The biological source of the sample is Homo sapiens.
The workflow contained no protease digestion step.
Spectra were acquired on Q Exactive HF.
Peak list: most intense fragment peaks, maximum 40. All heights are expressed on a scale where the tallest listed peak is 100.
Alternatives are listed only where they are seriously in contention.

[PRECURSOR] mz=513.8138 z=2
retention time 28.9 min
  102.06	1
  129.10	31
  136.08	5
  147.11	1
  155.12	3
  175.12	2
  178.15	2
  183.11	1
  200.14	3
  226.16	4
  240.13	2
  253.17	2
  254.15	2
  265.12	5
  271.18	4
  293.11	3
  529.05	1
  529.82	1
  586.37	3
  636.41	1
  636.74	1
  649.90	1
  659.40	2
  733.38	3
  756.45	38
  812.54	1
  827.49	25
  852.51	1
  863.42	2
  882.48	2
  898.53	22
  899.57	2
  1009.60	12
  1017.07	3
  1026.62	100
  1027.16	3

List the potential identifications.
KAAPGWLKR
Reliability: 99%
Could also be: nothing close

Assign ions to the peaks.
y1 175.12 | b2-NH3 183.11 | b2 200.14 | internal AAP 240.13 | b3-H2O 253.17 | b3-NH3 254.15 | b3 271.18 | y5 659.40 | y6 756.45 | y7 827.49 | b8 852.51 | y8 898.53 | prec 1026.62